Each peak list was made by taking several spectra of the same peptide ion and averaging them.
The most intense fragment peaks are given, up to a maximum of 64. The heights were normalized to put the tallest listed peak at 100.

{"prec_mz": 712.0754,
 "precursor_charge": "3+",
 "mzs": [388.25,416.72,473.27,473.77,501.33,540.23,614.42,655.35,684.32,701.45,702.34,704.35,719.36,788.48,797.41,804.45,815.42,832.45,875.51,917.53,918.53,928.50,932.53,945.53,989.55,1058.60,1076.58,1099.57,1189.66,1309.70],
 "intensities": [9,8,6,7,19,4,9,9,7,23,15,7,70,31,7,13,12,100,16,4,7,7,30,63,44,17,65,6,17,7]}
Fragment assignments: y3 388.25, y4 501.33, y5 614.42, y6 701.45, y7 788.48, y8 875.51, y9 932.53, y10 989.55, y11 1076.58, y12 1189.66, b6 719.36, b7 832.45, b7++ 416.72, b8 945.53, b8++ 473.27, b9 1058.60, b6-NH3 702.34, b7-NH3 815.42, b8-NH3 928.50, a7 804.45, a8 917.53, b8++ 13C 473.77
Matches:
#1 KELFSNILLSGGSSSILQLK | 0.99
Mods: none
Intensity explained: 92%
Stretches of unproven order: K1-N6, Q18-K20

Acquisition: In terms of species, the sample is from Zea mays. Precursor fragmentation: CID.